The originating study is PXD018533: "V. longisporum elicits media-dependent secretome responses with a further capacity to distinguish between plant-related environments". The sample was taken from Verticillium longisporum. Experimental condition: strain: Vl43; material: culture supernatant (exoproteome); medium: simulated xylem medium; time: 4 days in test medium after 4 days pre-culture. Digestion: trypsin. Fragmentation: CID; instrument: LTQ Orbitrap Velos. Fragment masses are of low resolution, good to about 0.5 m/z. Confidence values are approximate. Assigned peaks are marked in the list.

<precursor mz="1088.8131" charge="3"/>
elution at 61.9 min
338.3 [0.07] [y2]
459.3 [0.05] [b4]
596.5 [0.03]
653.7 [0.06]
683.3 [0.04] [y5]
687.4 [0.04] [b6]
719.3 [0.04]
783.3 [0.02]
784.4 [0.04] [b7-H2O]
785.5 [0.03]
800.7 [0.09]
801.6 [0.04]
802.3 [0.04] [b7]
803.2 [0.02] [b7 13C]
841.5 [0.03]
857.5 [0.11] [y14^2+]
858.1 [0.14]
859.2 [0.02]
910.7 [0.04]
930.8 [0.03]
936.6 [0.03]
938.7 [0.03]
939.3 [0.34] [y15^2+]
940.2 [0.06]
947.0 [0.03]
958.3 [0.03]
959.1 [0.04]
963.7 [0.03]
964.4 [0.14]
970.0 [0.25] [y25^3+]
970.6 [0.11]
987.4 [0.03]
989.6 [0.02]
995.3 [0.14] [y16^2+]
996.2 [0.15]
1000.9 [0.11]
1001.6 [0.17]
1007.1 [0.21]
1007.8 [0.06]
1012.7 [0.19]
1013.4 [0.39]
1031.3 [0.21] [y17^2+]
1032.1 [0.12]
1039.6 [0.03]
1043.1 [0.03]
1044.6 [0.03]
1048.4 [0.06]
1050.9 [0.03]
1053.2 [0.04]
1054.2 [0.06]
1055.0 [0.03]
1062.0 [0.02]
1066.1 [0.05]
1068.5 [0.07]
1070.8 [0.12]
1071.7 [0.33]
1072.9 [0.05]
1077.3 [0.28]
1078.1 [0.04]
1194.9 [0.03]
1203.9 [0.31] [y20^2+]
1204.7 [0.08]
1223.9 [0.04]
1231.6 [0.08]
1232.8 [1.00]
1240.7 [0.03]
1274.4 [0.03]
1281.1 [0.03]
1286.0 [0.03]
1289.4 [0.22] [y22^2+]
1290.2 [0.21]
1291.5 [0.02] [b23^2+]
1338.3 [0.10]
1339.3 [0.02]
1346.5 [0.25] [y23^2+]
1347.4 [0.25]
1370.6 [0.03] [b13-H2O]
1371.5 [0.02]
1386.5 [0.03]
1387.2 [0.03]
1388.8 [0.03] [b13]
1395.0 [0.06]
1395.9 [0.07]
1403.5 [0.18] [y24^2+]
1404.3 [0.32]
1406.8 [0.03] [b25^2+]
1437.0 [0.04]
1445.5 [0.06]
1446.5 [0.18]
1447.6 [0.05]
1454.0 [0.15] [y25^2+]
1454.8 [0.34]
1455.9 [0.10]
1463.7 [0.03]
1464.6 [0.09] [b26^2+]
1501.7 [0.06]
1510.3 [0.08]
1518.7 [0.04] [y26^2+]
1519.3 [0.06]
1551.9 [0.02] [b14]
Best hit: DIETNNN(deam)GPFTALYNYMNSGHVQTEDYR
Certainty: moderate
Competing matches: DIETNNNGPFTALYNYMNSGHVQ(deam)TEDYR, very weak
Localization is not certain.
Observed mass: 3263.417 Da